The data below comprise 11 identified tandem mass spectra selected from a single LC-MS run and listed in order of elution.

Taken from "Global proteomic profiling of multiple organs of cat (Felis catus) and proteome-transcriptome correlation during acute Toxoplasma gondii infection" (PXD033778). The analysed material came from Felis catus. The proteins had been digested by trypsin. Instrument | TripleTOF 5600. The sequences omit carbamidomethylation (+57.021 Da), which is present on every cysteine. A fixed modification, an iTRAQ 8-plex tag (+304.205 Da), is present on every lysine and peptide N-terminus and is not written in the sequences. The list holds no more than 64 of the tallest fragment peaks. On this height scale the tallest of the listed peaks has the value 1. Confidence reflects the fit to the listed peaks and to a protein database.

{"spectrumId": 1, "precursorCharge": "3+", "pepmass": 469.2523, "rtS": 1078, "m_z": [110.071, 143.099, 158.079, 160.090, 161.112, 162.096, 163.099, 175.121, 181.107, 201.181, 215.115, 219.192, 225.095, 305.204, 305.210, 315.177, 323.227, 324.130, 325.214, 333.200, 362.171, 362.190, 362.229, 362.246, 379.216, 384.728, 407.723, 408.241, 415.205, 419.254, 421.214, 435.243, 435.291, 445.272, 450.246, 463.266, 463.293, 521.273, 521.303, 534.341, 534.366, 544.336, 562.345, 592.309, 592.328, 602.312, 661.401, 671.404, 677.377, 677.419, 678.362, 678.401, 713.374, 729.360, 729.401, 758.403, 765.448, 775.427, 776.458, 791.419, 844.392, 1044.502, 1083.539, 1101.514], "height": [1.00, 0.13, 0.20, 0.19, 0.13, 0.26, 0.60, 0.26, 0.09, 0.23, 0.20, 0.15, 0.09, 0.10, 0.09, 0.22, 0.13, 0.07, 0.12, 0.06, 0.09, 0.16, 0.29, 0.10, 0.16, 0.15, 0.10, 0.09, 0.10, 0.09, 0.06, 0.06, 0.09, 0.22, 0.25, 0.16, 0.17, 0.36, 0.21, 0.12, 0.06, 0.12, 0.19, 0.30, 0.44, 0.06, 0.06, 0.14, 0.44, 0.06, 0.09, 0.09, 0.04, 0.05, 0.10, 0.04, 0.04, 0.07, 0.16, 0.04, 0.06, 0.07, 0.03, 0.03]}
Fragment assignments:
175.121: y1 +R
379.216: y3 +FG
450.246: y4 +A
521.273: y5 +A
592.328: y6 +A
844.392: y8 +DH
1044.502: y10 +TV
362.229: b1 +G
562.345: b3 +TV
677.377: b4 +D
407.723: b5(2+) +H
215.115: y2-17
362.190: y3-17
445.272: b2-18
544.336: b3-18
435.291: a2
324.130: int(DHA)
110.071: imm H
Best candidate: GTVDHAAAFGR, probability 0.99
Theoretical neutral mass: 1404.7417 Da | Backbone bonds with an ion: 8 of 10

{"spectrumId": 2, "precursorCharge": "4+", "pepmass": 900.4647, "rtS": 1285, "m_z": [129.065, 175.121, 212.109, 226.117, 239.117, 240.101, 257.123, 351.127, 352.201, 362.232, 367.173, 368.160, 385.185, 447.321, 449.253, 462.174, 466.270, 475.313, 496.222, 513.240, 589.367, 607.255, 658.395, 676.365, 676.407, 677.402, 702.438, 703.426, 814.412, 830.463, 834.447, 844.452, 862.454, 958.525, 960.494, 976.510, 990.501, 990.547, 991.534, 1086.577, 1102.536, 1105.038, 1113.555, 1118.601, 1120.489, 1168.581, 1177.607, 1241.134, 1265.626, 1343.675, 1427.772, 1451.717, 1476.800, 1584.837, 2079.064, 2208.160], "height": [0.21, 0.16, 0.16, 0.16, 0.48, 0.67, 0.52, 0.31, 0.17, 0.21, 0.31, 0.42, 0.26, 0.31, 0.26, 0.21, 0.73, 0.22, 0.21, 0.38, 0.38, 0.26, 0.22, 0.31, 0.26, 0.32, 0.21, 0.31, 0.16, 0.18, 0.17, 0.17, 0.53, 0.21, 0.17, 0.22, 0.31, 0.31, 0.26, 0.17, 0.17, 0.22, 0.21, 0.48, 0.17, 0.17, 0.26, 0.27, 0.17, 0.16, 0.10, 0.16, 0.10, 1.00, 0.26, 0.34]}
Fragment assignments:
175.121: y1 +R
466.270: y4 +PPP
1584.837: y13
1241.134: y20(2+)
362.232: b1 +G
475.313: b2 +L
589.367: b3 +N
676.407: b4 +S
990.547: b6 +WQ
1118.601: b7 +Q
352.201: y3-17
449.253: y4-17
830.463: y7-17
958.525: y8-17
1086.577: y9-17
976.510: y16-17(2+)
1168.581: y19-17(2+)
658.395: b4-18
844.452: b5-18
447.321: a2
385.185: int(QQQ)
Best candidate: GLNSWQQQQQQQQQPQQQQQQPRPPPR, probability 0.90
Theoretical neutral mass: 3597.8204 Da | Backbone bonds with an ion: 9 of 26

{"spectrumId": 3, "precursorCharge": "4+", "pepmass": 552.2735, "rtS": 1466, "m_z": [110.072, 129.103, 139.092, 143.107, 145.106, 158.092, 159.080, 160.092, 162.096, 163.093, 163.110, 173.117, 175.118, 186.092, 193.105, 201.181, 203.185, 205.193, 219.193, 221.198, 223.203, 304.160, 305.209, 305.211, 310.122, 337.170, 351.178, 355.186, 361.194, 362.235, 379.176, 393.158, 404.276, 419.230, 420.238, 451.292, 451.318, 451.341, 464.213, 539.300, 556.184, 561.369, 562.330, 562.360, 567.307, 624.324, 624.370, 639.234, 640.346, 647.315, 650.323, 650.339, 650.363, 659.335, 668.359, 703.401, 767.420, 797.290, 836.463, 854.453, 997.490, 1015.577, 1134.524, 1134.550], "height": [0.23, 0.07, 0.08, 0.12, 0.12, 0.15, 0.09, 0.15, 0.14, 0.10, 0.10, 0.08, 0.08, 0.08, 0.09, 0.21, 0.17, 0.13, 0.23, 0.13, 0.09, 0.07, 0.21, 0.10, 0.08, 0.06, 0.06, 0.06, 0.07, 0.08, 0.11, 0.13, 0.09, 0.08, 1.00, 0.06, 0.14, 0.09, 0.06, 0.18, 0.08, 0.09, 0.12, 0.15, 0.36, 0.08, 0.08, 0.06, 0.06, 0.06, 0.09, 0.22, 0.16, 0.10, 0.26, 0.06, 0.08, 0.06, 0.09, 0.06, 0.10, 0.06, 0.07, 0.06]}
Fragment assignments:
451.318: y1 +K
997.490: y6
1134.550: y7 +H
420.238: b1 +D
567.307: b2 +F
668.359: b3 +T
767.420: b4 +V
854.453: b5 +S
561.369: y2-18
650.339: b3-18
110.072: imm H
305.211: tag ion
Best candidate: DFTVSAM(+15.99)HGDMDQK, probability 0.95
Theoretical neutral mass: 2205.0656 Da | Backbone bonds with an ion: 8 of 13

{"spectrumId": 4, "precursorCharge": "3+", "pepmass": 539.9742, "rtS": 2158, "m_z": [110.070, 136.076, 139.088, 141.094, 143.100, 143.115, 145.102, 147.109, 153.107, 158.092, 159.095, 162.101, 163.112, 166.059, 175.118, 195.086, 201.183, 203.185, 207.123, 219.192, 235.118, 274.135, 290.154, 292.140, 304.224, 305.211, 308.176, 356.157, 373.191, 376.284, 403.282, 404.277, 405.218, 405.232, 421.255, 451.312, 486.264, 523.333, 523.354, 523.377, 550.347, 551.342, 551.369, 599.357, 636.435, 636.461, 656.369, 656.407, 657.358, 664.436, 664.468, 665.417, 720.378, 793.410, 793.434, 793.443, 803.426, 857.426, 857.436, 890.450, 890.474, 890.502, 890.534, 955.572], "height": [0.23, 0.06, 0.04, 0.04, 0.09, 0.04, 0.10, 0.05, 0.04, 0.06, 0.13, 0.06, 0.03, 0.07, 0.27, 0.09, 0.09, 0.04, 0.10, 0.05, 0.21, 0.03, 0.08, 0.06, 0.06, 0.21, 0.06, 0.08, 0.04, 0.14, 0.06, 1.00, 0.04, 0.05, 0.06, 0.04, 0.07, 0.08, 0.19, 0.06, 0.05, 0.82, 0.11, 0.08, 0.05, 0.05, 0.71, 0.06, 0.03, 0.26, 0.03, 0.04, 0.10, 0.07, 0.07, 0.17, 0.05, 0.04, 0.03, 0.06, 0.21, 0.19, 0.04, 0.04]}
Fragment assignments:
175.118: y1 +R
720.378: y6
857.426: y7 +H
404.277: b1 +V
551.342: b2 +F
664.436: b3 +I
955.572: b6 +PHG
158.092: y1-17
486.264: y4-64
656.369: y6-64
890.474: y8-64
376.284: a1
523.354: a2
636.435: a3
195.086: int(HG)
207.123: int(PH-28)
235.118: int(PH)
292.140: int(PHG)
421.255: int(HGLI)
110.070: imm H
305.211: tag ion
Best candidate: VFIPHGLIM(+15.99)DR, probability 0.99
Theoretical neutral mass: 1616.9015 Da | Backbone bonds with an ion: 7 of 10

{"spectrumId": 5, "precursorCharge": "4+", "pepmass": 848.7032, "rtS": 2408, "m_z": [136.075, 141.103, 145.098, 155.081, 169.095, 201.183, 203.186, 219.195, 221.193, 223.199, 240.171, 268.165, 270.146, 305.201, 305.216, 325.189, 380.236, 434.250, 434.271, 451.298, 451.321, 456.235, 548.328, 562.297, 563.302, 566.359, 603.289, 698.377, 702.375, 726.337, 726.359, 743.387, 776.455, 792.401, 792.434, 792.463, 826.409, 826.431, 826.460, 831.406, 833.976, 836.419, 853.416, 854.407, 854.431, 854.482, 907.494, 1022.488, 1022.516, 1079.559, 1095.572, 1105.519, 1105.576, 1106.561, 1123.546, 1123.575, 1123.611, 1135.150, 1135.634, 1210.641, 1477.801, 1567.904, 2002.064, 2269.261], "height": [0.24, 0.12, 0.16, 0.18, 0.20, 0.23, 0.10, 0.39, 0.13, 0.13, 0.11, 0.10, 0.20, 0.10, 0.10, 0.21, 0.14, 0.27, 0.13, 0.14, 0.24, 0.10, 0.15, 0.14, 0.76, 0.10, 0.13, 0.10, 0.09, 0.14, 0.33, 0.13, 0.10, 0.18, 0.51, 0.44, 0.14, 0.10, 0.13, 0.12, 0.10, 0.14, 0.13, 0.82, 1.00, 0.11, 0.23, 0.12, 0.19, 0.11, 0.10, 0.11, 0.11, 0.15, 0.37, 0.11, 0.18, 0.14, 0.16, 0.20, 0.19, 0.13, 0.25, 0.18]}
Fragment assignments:
451.321: y1 +K
792.434: y4 +PED
1567.904: y8
833.976: y9(2+) +V
907.494: y10(2+) +F
2002.064: y12 +GM
2269.261: y15 +PGL
434.250: b1 +E
563.302: b2 +E
726.359: b3 +Y
854.431: b4 +Q
1022.516: b6 +PA
1123.546: b7 +T
548.328: y2-18
836.419: b4-18
698.377: a3
155.081: int(PG)
268.165: int(PGL)
270.146: int(PAT)
325.189: int(PGLG)
136.075: imm Y
Best candidate: EEYQPATPGLGMFVEVKDPEDK, probability 0.99
Theoretical neutral mass: 3390.7785 Da | Backbone bonds with an ion: 12 of 21

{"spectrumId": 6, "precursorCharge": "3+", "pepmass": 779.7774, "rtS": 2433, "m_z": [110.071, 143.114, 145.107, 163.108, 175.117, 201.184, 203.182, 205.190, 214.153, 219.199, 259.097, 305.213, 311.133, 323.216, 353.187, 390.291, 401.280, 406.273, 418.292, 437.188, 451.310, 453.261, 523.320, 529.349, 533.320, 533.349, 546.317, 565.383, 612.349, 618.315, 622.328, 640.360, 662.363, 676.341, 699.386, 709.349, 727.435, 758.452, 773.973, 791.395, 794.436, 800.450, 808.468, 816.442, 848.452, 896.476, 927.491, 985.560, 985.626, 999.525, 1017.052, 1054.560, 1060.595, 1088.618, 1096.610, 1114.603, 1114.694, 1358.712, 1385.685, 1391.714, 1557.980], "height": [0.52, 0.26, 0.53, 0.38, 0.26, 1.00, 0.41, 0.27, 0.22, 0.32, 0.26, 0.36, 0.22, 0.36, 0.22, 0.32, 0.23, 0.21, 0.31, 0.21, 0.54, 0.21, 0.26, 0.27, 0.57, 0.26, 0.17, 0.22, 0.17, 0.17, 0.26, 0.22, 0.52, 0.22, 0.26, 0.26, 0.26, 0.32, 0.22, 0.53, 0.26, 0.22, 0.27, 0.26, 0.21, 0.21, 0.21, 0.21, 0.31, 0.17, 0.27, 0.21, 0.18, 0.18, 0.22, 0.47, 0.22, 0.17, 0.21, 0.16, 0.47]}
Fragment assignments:
175.117: y1 +R
401.280: y3 +LL
529.349: y4 +Q
758.452: y6 +TQ
985.560: y8 +NL
1114.603: y9 +E
773.973: y10(2+) +K
418.292: b1 +L
533.320: b2 +D
662.363: b3 +E
791.395: b4 +E
612.349: b5(2+) +K
640.360: y5-17
1096.610: y9-18
896.476: b10-17(2+)
1017.052: b12-17(2+)
390.291: a1
Best candidate: LDEEKENLTQQLLR, probability 0.99
Theoretical neutral mass: 2336.3161 Da | Backbone bonds with an ion: 10 of 13

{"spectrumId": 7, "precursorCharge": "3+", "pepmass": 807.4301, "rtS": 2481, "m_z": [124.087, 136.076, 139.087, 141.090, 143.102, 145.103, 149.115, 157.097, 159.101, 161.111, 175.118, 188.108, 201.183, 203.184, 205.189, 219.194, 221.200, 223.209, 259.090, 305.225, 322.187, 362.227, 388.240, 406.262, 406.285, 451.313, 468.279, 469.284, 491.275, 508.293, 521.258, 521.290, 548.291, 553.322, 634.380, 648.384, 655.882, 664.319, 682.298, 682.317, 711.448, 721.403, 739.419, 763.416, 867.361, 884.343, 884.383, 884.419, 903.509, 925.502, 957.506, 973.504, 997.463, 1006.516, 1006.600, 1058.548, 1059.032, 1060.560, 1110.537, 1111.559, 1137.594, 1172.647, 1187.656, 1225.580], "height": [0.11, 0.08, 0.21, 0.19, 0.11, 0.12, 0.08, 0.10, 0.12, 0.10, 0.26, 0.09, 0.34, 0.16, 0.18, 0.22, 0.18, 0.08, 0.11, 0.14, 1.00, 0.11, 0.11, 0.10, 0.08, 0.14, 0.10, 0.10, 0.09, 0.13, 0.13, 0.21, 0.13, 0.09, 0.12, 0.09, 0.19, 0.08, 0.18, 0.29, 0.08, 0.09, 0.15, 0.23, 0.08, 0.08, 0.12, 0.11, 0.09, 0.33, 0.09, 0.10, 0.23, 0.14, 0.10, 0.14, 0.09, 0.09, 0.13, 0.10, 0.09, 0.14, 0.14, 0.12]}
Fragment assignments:
175.118: y1 +R
322.187: y2 +F
682.317: y6
884.383: y8 +SD
997.463: y9 +I
1110.537: y10 +I
1225.580: y11 +D
406.262: b1 +T
521.290: b2 +D
634.380: b3 +L
763.416: b4 +E
655.882: b6(2+) +KD
867.361: y8-17
Best candidate: TDLEKDIISDTSGDFR, probability 0.99
Theoretical neutral mass: 2419.2692 Da | Backbone bonds with an ion: 11 of 15

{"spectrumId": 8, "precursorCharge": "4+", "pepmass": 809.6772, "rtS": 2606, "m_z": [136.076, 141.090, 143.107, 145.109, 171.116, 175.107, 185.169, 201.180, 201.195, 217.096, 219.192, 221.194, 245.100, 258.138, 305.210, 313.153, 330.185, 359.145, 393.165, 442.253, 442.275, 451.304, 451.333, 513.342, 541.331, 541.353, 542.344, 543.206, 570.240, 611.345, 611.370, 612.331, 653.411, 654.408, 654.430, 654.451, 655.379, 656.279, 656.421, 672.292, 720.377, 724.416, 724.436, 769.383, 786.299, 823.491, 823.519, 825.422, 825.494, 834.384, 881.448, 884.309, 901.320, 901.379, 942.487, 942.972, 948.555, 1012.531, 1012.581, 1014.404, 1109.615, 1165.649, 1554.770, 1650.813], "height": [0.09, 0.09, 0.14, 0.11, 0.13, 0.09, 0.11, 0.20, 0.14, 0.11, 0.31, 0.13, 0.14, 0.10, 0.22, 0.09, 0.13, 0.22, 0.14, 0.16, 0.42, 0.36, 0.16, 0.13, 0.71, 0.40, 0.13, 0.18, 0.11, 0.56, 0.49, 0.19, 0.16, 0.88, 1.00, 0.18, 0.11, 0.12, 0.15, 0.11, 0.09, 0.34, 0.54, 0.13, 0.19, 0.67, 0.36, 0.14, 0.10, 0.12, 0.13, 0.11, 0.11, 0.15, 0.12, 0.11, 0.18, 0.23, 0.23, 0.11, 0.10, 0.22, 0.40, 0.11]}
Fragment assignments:
611.345: y2 +CK
724.436: y3 +L
823.491: y4 +V
1165.649: y8
442.275: b1 +H
541.331: b2 +V
654.430: b3 +I
1109.615: b7
612.331: b8(2+) +N
948.555: b6-64
825.422: b12-17(2+)
513.342: a2
313.153: int(PNT)
570.240: int(PM(+15.99)NPN)
Best candidate: HVIPM(+15.99)NPNTNDLFSAVGDGIVLCK, probability 0.90
Theoretical neutral mass: 3234.6991 Da | Backbone bonds with an ion: 9 of 23

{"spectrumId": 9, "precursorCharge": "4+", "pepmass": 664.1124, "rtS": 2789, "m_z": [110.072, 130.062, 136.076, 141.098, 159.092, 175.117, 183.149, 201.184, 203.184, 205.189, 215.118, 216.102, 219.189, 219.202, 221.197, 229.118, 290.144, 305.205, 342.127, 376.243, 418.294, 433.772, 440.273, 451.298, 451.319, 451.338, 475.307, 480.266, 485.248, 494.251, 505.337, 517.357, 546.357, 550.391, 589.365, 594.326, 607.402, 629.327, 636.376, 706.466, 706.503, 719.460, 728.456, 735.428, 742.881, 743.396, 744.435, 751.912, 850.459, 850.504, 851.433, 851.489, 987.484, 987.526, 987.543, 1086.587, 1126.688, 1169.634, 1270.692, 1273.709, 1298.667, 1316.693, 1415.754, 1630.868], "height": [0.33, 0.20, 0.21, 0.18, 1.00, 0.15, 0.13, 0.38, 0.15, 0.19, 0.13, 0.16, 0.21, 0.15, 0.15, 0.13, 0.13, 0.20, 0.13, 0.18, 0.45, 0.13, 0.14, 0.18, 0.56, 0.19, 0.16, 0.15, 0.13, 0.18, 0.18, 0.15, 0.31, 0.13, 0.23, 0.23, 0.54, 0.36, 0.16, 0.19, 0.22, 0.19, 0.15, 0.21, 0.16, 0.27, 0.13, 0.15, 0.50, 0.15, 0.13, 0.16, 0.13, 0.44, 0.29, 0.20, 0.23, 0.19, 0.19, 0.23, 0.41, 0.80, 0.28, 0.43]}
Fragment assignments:
451.319: y1 +K
550.391: y2 +V
607.402: y3 +G
706.466: y4 +V
505.337: b2 +SL
636.376: b3 +M
735.428: b4 +V
850.459: b5 +D
987.526: b6 +H
1086.587: b7 +V
594.326: b8(2+) +T
1316.693: b9 +E
1415.754: b10 +V
1630.868: b12 +SQ
1169.634: b8-18
1298.667: b9-18
742.881: b11-18(2+)
229.118: int(EV)
110.072: imm H
159.092: imm W
Best candidate: SLMVDHVTEVSQWMVGVK, probability 0.99
Theoretical neutral mass: 2652.4229 Da | Backbone bonds with an ion: 14 of 17

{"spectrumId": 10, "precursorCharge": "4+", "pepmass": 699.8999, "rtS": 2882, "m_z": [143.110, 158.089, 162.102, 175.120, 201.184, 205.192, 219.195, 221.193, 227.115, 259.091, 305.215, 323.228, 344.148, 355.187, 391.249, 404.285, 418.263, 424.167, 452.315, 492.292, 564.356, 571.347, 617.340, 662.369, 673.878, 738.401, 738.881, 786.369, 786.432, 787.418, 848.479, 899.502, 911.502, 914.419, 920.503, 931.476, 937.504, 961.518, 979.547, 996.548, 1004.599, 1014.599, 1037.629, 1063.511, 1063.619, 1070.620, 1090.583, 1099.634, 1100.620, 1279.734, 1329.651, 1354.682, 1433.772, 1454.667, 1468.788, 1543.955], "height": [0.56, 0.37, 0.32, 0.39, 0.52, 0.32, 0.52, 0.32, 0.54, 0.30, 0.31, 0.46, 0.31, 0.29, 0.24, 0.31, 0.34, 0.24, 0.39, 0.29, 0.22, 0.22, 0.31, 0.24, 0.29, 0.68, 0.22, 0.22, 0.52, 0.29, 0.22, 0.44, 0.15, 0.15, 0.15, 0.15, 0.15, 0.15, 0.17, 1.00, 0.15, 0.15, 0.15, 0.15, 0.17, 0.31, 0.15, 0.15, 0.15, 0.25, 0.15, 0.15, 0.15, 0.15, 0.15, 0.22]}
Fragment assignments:
175.120: y1 +R
899.502: y8
996.548: y9 +P
492.292: b3(2+) +MKD
1070.620: b4 +S
617.340: b5(2+) +Y
673.878: b6(2+) +I
738.401: b7(2+) +E
158.089: y1-17
1433.772: y13-17
305.215: tag ion
Best candidate: MKDSYIEVLLPLGSQPELR, probability 0.90
Theoretical neutral mass: 2795.5717 Da | Backbone bonds with an ion: 8 of 18

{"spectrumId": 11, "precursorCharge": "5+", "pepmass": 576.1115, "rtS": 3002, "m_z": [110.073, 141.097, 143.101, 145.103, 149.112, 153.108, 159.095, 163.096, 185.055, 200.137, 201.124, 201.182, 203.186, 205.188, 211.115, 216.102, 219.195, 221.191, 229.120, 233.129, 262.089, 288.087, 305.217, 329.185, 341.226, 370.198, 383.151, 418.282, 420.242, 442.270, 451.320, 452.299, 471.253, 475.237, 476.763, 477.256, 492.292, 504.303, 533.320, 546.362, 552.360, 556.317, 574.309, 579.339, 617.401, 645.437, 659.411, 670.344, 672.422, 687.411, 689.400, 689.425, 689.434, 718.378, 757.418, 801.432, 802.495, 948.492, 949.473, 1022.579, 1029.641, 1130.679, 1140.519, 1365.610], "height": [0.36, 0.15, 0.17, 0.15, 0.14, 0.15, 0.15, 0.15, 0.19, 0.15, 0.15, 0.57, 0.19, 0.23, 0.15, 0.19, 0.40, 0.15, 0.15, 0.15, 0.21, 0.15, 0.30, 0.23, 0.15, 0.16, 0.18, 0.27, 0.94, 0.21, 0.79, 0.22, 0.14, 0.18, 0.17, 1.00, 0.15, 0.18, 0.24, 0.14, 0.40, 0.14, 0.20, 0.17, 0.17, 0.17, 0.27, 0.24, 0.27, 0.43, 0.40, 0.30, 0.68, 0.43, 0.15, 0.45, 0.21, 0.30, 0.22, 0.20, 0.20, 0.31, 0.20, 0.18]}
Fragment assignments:
451.320: y1 +K
552.360: y2 +T
689.425: y3 +H
802.495: y4 +I
1029.641: y6 +NL
1130.679: y7 +T
420.242: b1 +D
477.256: b2 +G
574.309: b3 +P
687.411: b4 +L
801.432: b5 +N
948.492: b6 +M(+15.99)
110.073: imm H
Best candidate: DGPLNM(+15.99)ILDDGGDLTNLIHTK, probability 0.99
Theoretical neutral mass: 2875.5211 Da | Backbone bonds with an ion: 12 of 20